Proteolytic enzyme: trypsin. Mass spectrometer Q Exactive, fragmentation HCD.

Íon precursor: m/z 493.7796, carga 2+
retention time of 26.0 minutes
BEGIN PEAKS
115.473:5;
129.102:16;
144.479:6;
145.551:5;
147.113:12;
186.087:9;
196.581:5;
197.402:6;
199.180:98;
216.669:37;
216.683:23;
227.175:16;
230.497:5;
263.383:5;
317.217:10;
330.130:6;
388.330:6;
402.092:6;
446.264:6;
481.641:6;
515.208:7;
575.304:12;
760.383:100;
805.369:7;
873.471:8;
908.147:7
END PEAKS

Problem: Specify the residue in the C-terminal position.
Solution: K, lysine.

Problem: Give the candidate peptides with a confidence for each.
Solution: IIGQEEAVK (0.99)

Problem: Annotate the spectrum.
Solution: y1-18 129.102 | y1 147.113 | internal GQ 186.087 | a2 199.180 | b2 227.175 | y3 317.217 | internal EEA 330.130 | y4 446.264 | y5 575.304 | y7 760.383 | y8 873.471

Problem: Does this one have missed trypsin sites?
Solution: It has none.

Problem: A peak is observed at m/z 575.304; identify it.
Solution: The annotation at m/z 575.304 is y5, which stands for the last 5 residues (EEAVK), charge 1+.

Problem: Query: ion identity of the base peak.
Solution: Peak at m/z 760.383, assigned y7: the last 7 residues (GQEEAVK), charge 1+.

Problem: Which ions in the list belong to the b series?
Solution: b2.